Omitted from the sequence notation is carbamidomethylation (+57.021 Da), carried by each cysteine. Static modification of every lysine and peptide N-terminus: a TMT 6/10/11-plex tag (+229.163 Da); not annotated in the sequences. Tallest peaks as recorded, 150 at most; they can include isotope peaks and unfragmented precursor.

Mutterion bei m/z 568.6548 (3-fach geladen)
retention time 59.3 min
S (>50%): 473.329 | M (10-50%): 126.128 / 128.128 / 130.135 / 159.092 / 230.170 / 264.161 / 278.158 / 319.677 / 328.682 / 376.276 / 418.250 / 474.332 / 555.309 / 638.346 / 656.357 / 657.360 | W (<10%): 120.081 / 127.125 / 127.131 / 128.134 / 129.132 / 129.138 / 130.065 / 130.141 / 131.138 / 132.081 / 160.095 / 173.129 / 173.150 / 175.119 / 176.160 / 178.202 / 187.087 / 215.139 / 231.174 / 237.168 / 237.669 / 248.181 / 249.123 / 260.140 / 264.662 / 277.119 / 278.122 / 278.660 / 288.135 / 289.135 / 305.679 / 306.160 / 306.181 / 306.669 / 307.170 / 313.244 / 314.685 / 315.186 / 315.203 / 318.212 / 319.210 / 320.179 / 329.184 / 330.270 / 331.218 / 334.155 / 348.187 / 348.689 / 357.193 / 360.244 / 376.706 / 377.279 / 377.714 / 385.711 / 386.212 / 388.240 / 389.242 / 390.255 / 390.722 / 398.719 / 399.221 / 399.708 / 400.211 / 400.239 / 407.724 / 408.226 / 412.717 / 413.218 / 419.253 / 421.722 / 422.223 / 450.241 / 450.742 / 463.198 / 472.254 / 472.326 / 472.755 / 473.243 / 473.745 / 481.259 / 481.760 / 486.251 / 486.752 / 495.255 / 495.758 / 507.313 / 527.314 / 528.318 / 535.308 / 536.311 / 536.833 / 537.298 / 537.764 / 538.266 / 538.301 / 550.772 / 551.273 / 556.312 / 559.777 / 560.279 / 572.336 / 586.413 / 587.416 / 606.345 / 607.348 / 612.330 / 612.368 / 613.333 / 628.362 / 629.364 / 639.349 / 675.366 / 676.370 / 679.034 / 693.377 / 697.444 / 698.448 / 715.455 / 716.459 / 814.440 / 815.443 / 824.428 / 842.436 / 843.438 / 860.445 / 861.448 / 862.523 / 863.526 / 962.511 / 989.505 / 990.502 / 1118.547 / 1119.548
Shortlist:
1. TSHTWFEIPK [very strong, 99%]
Bonds covered: 9 of 9
From protein: Sedoheptulokinase (Shpk, Q9D5J6)
Position in protein: 238-247
Measured neutral mass: 1702.943 Da
Peak assignments: 120.081 (immonium F) | 126.128 (reporter) | 127.125 (reporter) | 127.131 (reporter) | 128.128 (reporter) | 128.134 (reporter) | 129.132 (reporter) | 129.138 (reporter) | 130.135 (reporter) | 130.141 (reporter) | 131.138 (reporter) | 159.092 (immonium W) | 160.095 (immonium W 13C) | 230.170 (cleaved tag) | 231.174 (cleaved tag 13C) | 237.168 (y2^2) | 237.669 (y2^2 13C) | 249.123 (int. FE-CO) | 260.140 (int. TW-CO) | 277.119 (int. FE) | 278.122 (int. FE 13C) | 278.158 (b3^2) | 278.660 (b3^2 13C) | 288.135 (int. TW) | 289.135 (int. TW 13C) | 306.160 (int. WF-CO) | 319.677 (b4-H2O^2) | 320.179 (b4-H2O^2 13C) | 328.682 (b4^2) | 329.184 (b4^2 13C) | 331.218 (b1) | 334.155 (int. WF) | 376.276 (y1) | 377.279 (y1 13C) | 390.255 (a2) | 400.239 (b2-H2O) | 412.717 (b5-H2O^2) | 413.218 (b5-H2O^2 13C) | 418.250 (b2) | 419.253 (b2 13C) | 421.722 (b5^2) | 422.223 (b5^2 13C) | 463.198 (int. WFE) | 473.329 (y2) | 474.332 (y2 13C) | 486.251 (b6-H2O^2) | 495.255 (b6^2) | 527.314 (a3) | 528.318 (a3 13C) | 537.298 (b3-H2O) | 538.301 (b3-H2O 13C) | 550.772 (b7-H2O^2) | 555.309 (b3) | 556.312 (b3 13C) | 559.777 (b7^2) | 586.413 (y3) | 587.416 (y3 13C) | 628.362 (a4) | 629.364 (a4 13C) | 638.346 (b4-H2O) | 639.349 (b4-H2O 13C) | 656.357 (b4) | 657.360 (b4 13C) | 697.444 (y4-H2O) | 698.448 (y4-H2O 13C) | 715.455 (y4) | 716.459 (y4 13C) | 814.440 (a5) | 824.428 (b5-H2O) | 842.436 (b5) | 843.438 (b5 13C) | 862.523 (y5) | 863.526 (y5 13C) | 989.505 (b6) | 1118.547 (b7)

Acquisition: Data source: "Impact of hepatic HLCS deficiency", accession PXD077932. Origin (species): Mus musculus. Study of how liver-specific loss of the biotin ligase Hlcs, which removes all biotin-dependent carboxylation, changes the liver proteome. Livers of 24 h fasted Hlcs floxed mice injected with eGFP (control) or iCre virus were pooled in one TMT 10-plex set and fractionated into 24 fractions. The sample: run type: fraction series; material: liver; genotype: Hlcs floxed; time: 24 h fasted; tmt mix: eGFP-injected control and iCre-injected Hlcs liver knockout; fraction: 11. Proteins were cut into peptides with trypsin. Spectra from Orbitrap Fusion Lumos, fragmentation method HCD.